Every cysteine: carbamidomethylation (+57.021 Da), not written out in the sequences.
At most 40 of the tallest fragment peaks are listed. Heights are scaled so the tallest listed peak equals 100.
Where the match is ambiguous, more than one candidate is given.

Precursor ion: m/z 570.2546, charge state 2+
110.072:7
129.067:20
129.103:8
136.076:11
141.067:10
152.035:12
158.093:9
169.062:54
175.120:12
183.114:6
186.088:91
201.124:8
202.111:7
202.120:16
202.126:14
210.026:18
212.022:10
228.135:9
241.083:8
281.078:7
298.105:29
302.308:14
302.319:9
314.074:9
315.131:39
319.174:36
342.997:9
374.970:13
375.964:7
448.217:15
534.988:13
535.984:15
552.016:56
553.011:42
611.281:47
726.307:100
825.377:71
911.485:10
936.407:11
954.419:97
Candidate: GQEVDYEGSR
ID confidence: 99%
Elemental formula: C46H70N14O20
Theoretical neutral mass: 1138.4891 Da
Backbone bonds with an ion: 7 of 9
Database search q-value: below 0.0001
Organism: Bos taurus
Precursor neutral mass: 1138.495 Da
Fragment annotation: [(136.076, "immonium Y"), (158.093, "a2+"), (169.062, "b2-NH3+"), (175.120, "y1+"), (186.088, "b2+"), (298.105, "b3-NH3+"), (315.131, "b3+"), (319.174, "y3+"), (448.217, "y4+"), (611.281, "y5+"), (726.307, "y6+"), (825.377, "y7+"), (936.407, "y8-H2O+"), (954.419, "y8+")]

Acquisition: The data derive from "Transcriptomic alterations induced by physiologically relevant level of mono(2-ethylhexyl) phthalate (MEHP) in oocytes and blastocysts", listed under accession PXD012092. This one is from Bos taurus. The study tests whether a physiologically relevant residual level of MEHP (20 nM) during in vitro maturation of bovine oocytes alters the oocytes and the blastocysts derived from them. The oocytes were matured with or without MEHP for 22 h, and a feasibility proteomic comparison was made on pools of 200 mature oocytes per group (control and MEHP). Pooled oocytes lysed in 8 M urea, reduced, alkylated, trypsin digested, desalted on Oasis HLB; nanoAcquity UPLC with a T3 HSS C18 column and a 155 min gradient; Q Exactive HF, DDA Top20. Sample details: material: in vitro matured oocytes (pool of 200). Enzymatic digestion was performed using trypsin.